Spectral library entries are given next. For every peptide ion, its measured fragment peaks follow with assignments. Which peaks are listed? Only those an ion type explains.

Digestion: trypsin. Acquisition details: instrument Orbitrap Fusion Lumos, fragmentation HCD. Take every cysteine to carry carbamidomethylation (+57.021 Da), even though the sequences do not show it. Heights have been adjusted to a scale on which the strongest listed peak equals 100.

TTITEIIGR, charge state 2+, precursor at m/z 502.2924
175.108=32.9 (a2)
175.119=5.3 (y1)
185.092=15.9 (b2-H2O)
187.144=10.1 (int TI-CO)
197.128=3.7 (int TI-H2O)
203.102=32.5 (b2)
215.139=8.4 (int TI)
231.097=3.5 (int TE)
232.140=8.7 (y2)
298.176=12.8 (b3-H2O)
328.199=2.4 (y3-NH3)
344.181=4.5 (int ITE)
345.224=8.4 (y3)
399.223=3.5 (b4-H2O)
442.763=3.2 (y8-H2O++)
457.264=2.1 (int ITEI)
458.307=20.5 (y4)
569.339=2.6 (y5-H2O)
587.349=29.6 (y5)
688.397=100.0 (y6)
783.475=2.1 (y7-H2O)
801.481=60.4 (y7)
902.528=4.5 (y8)
Confidence: 99%